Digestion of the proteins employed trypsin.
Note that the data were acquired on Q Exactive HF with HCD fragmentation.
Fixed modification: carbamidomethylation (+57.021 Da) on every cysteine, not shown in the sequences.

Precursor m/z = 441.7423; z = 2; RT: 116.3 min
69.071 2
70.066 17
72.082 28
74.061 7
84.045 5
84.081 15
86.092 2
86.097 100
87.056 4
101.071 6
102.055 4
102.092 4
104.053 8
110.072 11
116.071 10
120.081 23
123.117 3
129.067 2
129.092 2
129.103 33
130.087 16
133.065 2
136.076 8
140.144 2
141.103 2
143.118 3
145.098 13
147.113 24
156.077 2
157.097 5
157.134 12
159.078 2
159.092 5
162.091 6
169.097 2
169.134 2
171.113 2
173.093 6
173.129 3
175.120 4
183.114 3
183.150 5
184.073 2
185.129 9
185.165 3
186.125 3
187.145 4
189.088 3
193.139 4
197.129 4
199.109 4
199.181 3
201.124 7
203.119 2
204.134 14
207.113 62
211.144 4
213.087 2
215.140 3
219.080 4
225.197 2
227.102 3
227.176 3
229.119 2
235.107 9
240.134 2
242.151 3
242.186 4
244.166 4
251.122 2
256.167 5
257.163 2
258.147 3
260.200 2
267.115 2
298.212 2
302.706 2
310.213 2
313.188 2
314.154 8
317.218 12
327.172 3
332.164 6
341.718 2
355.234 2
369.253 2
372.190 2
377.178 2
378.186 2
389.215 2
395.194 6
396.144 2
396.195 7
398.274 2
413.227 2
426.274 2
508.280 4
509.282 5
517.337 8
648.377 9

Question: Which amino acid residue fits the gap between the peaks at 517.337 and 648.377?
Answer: A residue mass of 131.040, that of methionine (M), matches the observed gap of 131.040.

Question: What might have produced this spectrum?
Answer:
#1 SFMSILGK: high

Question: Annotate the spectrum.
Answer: 84.081 [Imm-K-NH3], 86.097 [Imm-L/I], 104.053 [Imm-M], 120.081 [Imm-F], 129.103 [y1-H2O], 130.087 [y1-NH3], 143.118 [internal LG-CO], 147.113 [y1], 171.113 [internal LG], 173.129 [internal SI-CO], 183.114 [internal SI-H2O], 186.125 [y2-H2O], 199.181 [internal IL-CO], 201.124 [internal SI], 204.134 [y2], 207.113 [a2], 219.080 [internal MS], 227.176 [internal IL], 235.107 [b2], 314.154 [internal MSI-H2O], 317.218 [y3], 332.164 [internal MSI], 389.215 [y7-H2O++], 517.337 [y5], 648.377 [y6]

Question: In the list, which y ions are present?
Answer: y1, y2, y3, y5 and y6.

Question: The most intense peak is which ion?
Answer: Peak at m/z 86.097, assigned Imm-L/I: the immonium ion of leucine or isoleucine.

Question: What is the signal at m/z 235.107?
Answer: That's b2 at m/z 235.107, in other words the first 2 residues (SF), charge 1+.

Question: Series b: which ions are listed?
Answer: b2.